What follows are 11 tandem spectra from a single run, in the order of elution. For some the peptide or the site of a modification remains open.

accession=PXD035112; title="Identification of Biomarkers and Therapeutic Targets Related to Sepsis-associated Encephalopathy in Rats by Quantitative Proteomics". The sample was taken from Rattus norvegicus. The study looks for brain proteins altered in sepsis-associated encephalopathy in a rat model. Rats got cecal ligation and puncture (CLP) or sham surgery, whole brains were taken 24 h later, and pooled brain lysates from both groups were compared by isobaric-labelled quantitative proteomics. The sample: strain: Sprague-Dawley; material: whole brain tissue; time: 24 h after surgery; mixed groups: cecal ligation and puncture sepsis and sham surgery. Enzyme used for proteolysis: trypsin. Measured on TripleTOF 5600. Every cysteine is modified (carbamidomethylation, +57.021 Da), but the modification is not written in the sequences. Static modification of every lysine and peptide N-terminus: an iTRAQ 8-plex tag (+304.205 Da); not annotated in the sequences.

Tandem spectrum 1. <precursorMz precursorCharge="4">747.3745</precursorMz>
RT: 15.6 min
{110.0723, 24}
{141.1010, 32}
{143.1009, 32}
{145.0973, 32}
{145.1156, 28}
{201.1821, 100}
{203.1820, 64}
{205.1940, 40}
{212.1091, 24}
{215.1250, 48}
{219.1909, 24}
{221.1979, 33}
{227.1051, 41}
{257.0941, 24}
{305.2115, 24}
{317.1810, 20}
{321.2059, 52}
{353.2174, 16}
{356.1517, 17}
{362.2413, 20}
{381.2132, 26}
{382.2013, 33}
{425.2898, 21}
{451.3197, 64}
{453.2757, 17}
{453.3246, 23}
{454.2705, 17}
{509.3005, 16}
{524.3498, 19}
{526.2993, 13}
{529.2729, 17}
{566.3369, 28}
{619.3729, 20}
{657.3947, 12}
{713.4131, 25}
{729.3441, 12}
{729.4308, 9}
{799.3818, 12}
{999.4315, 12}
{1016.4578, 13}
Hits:
- GFNCESKPEPEETCFDK - 90%
Formula: C108[13C]21H200N31[15N]3O42S2 | Precursor error: +2.4 ppm | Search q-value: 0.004
Fragment matches: 451.3197 is y1, 566.3369 is y2, 713.4131 is y3, 305.2115 is intact tag, 362.2413 is b1, 509.3005 is b2, 999.4315 is b6

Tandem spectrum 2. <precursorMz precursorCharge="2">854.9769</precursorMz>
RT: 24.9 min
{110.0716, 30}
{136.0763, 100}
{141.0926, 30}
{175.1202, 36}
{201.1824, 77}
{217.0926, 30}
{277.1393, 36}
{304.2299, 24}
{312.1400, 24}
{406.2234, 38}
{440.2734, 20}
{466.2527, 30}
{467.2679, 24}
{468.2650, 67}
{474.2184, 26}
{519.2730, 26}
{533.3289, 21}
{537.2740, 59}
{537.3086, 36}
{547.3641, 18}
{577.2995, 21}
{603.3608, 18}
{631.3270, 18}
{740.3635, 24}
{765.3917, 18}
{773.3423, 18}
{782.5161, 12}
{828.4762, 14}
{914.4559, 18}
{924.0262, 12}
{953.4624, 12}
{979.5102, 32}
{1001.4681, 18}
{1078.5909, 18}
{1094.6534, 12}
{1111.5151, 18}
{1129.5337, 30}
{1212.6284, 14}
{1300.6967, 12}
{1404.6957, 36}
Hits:
- YYVTIIDAPGHR - 90%
Formula: C72[13C]7H121N20[15N]O21 | Precursor error: +8.3 ppm | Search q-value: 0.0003
Fragment matches: 136.0763 is imm. Y, 468.2650 is b1, 537.2740 is y5, 175.1202 is y1, 979.5102 is y9, 466.2527 is y4, 110.0716 is imm. H, 440.2734 is a1, 1078.5909 is y10, 631.3270 is b2, 765.3917 is y7

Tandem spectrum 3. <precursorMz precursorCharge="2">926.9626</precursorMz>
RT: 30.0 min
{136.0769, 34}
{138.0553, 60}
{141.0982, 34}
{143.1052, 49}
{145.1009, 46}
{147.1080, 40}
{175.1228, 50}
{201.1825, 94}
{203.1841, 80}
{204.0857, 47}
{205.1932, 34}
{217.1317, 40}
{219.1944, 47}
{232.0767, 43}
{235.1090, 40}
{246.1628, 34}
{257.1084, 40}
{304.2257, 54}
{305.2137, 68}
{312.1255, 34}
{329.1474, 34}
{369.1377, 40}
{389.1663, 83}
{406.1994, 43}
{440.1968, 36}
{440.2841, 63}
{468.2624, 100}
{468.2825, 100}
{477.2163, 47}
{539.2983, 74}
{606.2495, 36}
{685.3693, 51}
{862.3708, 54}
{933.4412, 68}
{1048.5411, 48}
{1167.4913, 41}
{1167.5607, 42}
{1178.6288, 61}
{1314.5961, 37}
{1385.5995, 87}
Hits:
- YAFSFAGAQEACAR - 90%
Formula: C75[13C]7H121N22[15N]O24S | Precursor error: +12.2 ppm | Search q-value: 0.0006
Fragment matches: 468.2825 is b1, 1385.5995 is y13, 389.1663 is y3-NH3, 440.2841 is a1, 862.3708 is y8, 1048.5411 is b7, 477.2163 is y4, 1167.4913 is y11, 1314.5961 is y12, 136.0769 is imm. Y

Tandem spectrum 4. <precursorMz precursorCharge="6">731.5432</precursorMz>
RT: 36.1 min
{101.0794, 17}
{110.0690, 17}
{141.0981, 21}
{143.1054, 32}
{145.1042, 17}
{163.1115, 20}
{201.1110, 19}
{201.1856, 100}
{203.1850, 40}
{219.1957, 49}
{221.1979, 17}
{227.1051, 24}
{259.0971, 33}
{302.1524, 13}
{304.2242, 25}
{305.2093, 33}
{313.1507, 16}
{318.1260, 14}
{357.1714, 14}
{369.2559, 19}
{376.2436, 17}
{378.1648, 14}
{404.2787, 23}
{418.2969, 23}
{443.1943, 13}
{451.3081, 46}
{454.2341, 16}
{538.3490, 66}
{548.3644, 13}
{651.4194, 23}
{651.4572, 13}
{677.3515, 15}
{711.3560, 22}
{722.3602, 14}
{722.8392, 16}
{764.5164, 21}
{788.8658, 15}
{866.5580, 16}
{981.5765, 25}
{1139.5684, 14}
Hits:
- KESESCDCLQGFQLTHSLGGGTGSGM(+15.99)GTLLISK - 60%
Fragment matches: 538.3490 is y2, 764.5164 is y4, 369.2559 is b1^2+, 110.0690 is imm. H, 866.5580 is b2

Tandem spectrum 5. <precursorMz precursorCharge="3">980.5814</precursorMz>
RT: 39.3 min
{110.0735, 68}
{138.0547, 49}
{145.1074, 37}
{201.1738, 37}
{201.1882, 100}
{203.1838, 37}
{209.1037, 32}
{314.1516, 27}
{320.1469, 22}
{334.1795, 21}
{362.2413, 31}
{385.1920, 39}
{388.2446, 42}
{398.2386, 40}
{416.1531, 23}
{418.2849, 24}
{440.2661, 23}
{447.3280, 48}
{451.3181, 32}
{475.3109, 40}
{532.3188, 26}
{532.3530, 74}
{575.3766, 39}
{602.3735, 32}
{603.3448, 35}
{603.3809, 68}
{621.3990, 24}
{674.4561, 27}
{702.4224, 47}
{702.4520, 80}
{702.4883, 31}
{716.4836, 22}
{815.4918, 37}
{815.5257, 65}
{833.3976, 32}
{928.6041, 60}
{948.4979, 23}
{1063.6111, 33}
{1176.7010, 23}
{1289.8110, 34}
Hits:
- GLGAVILVHAENGDLIAQEQKR - 90%
Formula: C115[13C]14H219N37[15N]2O38 | Precursor error: +13.9 ppm | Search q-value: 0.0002
Fragment matches: 702.4520 is b5, 110.0735 is imm. H, 603.3809 is b4, 815.5257 is b6, 928.6041 is b7, 447.3280 is a2, 475.3109 is b2, 1063.6111 is y6, 362.2413 is b1, 532.3188 is y6^2+, 948.4979 is y14-NH3^2+, 1176.7010 is y7

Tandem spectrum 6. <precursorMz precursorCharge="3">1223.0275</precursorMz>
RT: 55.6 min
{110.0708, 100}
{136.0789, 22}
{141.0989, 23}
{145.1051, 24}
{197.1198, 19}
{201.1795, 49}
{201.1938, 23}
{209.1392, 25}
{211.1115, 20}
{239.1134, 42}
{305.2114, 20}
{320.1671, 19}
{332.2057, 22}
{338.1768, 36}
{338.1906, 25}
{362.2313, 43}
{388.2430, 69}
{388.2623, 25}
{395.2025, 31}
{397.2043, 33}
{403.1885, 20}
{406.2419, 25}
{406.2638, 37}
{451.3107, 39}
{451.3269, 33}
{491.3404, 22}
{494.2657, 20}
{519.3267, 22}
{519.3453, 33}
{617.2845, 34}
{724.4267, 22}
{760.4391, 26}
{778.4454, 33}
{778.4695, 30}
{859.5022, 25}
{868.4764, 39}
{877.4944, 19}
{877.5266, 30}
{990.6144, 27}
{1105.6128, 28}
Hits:
- TLTGTVIDSGDGVTHVIPVAEGYVIGSCIK - 90%
Formula: C148[13C]14H268N40[15N]2O51S | Precursor error: +22.0 ppm | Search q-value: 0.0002
Fragment matches: 110.0708 is imm. H, 451.3107 is y1, 868.4764 is y5, 406.2638 is b1, 519.3453 is b2, 395.2025 is internal GVTH, 778.4695 is b5, 877.5266 is b6, 990.6144 is b7, 760.4391 is b5-H2O, 406.2419 is y4^2+, 859.5022 is b6-H2O, 491.3404 is a2, 724.4267 is y3, 305.2114 is intact tag

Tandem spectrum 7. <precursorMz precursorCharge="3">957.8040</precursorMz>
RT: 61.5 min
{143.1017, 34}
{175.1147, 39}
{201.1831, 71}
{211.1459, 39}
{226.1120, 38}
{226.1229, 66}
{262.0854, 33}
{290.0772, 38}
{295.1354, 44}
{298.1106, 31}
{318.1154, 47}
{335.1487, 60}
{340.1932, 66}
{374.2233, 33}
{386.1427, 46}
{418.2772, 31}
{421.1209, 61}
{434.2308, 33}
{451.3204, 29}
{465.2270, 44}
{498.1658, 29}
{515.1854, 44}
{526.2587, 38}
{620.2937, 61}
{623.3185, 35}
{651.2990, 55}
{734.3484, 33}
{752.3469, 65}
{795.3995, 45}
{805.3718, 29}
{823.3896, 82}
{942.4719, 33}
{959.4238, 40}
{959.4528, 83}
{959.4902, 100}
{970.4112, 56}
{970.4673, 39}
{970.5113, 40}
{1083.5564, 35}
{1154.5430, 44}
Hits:
- CGETAFIAPQCEMIPIEWVCR - 90%
Formula: C118[13C]7H195N32[15N]O36S4 | Precursor error: +12.9 ppm | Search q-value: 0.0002
Fragment matches: 959.4902 is y7, 823.3896 is b5, 752.3469 is b4, 421.1209 is internal CEM, 620.2937 is y4, 335.1487 is y2, 651.2990 is b3, 795.3995 is a5, 970.4673 is b6, 623.3185 is a3, 1083.5564 is b7, 734.3484 is b4-H2O, 805.3718 is b5-H2O

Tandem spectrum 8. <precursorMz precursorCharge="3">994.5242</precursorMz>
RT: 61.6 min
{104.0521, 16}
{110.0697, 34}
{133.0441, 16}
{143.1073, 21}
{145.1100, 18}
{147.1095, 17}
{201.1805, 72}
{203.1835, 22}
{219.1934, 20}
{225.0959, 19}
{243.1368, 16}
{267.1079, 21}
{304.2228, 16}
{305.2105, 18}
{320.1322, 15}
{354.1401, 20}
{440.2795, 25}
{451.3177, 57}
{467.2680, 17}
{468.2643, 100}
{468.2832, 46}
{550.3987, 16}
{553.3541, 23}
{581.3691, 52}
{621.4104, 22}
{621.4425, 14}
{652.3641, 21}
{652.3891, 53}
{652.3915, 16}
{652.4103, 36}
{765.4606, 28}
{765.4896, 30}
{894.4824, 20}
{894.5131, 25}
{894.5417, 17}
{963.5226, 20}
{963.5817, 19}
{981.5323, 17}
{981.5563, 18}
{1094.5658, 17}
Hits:
- YLALESMCTLASSEFSHEAVK - 90%
Formula: C117[13C]14H209N31[15N]2O41S2 | Precursor error: +12.5 ppm | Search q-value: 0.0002
Fragment matches: 451.3177 is y1, 581.3691 is b2, 468.2832 is b1, 110.0697 is imm. H, 765.4896 is b4, 894.5131 is b5, 440.2795 is a1, 553.3541 is a2, 354.1401 is internal SHE, 305.2105 is intact tag, 981.5563 is b6, 1094.5658 is b7-H2O, 104.0521 is imm. M, 133.0441 is imm. C(cam), 652.3915 is b3

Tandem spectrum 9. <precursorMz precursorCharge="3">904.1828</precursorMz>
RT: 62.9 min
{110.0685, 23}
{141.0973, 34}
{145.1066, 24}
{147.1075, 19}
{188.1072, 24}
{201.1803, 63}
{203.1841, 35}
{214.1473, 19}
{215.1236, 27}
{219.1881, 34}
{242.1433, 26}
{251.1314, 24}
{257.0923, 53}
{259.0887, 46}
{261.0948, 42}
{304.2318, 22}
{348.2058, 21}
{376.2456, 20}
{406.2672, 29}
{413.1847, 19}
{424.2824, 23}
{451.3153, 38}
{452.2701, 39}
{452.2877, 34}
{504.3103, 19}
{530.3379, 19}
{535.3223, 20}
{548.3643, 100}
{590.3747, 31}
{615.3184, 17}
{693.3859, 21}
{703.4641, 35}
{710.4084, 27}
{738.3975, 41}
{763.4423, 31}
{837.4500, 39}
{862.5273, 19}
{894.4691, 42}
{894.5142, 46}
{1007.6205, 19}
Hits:
- FTANVGIQIVGDDLTVTNPK - 90%
Formula: C107[13C]14H200N30[15N]2O37 | Precursor error: +3.8 ppm | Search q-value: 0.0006
Fragment matches: 548.3643 is y2, 894.5142 is b6, 738.3975 is b4, 451.3153 is y1, 452.2877 is b1, 710.4084 is a4, 424.2824 is a1, 535.3223 is b2-H2O, 862.5273 is y5

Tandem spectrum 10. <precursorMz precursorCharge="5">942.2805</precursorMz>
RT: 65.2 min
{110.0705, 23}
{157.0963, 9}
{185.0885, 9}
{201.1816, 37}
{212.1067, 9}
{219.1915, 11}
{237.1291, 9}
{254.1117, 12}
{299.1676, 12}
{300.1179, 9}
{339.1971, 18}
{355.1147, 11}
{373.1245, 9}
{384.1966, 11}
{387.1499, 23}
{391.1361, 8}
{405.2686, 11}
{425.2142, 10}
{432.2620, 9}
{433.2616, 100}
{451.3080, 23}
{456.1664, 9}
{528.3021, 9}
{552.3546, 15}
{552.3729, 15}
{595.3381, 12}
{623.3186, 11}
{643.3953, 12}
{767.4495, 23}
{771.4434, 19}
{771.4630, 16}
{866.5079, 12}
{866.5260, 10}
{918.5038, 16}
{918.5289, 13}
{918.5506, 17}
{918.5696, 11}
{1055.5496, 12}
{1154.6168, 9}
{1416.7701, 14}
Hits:
- QPLQFHVFDAEDGATSPSSDTFLGSTECTLGQIVSQTK - 60%
Fragment matches: 387.1499 is internal PSSD, 110.0705 is imm. H, 767.4495 is y4, 771.4630 is b4, 552.3729 is y2, 1416.7701 is b9, 918.5289 is b5, 643.3953 is b3, 405.2686 is a1, 866.5260 is y5, 528.3021 is b6^2+

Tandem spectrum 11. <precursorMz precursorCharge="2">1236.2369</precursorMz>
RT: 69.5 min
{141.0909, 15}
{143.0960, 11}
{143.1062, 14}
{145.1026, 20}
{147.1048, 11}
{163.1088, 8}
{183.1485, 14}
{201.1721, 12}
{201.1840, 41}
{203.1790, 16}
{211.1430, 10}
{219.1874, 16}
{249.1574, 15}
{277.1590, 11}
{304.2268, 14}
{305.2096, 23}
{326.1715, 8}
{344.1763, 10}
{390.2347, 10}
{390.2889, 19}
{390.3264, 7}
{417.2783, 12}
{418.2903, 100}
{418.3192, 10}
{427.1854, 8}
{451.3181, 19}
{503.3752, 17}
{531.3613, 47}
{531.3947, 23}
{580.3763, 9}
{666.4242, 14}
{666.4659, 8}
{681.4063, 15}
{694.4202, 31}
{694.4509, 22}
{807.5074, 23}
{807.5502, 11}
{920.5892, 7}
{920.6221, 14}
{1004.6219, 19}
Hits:
- LLYLLESTDDPIITEK - 90%
Formula: C99[13C]14H187N23[15N]2O35 | Precursor error: +22.7 ppm | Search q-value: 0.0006
Fragment matches: 418.2903 is b1, 305.2096 is intact tag, 694.4509 is b3, 1004.6219 is y6, 451.3181 is y1, 681.4063 is y3, 920.6221 is b5, 326.1715 is internal DPI